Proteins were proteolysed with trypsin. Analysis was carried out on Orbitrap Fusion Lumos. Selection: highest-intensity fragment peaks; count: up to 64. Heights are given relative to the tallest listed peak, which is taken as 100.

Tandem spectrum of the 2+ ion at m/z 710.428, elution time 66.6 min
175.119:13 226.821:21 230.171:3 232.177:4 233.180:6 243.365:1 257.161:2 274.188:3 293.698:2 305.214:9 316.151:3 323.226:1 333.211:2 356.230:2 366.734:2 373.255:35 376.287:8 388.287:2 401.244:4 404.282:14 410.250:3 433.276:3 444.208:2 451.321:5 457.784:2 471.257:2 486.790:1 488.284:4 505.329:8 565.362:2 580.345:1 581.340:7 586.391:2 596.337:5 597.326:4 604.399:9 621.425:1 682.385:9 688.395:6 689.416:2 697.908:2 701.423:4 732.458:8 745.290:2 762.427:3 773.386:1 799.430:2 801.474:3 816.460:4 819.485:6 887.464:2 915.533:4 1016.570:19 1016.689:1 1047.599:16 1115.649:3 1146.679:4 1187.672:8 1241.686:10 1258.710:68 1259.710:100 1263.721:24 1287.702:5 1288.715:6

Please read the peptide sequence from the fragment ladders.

The neutral mass is 1418.841 Da for the 2+ precursor at m/z 710.428.

From the C-terminus, the y series, with water plus one proton (19.018) as its origin:
y1 175.119: +156.101 = R
y2 274.188: +99.069 = V
y3 373.255: +99.067 = V
y4 488.284: +115.029 = D
y6 688.395: +200.111 = a gap that fits L/I + S, or T + V (order open)
y7 816.460: +128.065 = Q
y8 915.533: +99.073 = V
y9 1016.570: +101.037 = T
Step from the last y ion to MH+: 403.28 = V with the terminal +304.21

From a start of one proton (1.007), the b ions read from the N-terminal end:
b1 404.282: +403.275 = V with the terminal +304.21
b2 505.329: +101.047 = T
b3 604.399: +99.070 = V
b4 732.458: +128.059 = Q
b5 819.485: +87.027 = S
b7 1047.599: +228.114 = a gap that fits D + L/I, or E + V (order open)
b8 1146.679: +99.080 = V
The last b ion falls 255.16 short of MH+ minus water, which corresponds to a gap that fits R + V (order open)

Given the precursor mass, the b ion at 819.485 and the y ion at 488.284 break bonds that are 113.09 apart: L/I

[+304.2071]-VTVQSLDVVR is the matched peptide, and its calculated mass is 1418.842 Da. The mass differences alone cannot distinguish L from I.

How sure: 0.99
Peak assignments: y1 (175.119), y2-NH3 (257.161), y2 (274.188), tag ion (305.214), internal-SLD (316.151), y3-NH3 (356.230), y3 (373.255), a1 (376.287), b1 (404.282), internal-QSLD (444.208), y4-NH3 (471.257), y4 (488.284), b2 (505.329), b3-H2O (586.391), b3 (604.399), y6 (688.395), p-H2O++ (701.423), b4 (732.458), y7-NH3 (799.430), b5-H2O (801.474), y7 (816.460), b5 (819.485), y8 (915.533), y9 (1016.570), b7 (1047.599), b8 (1146.679)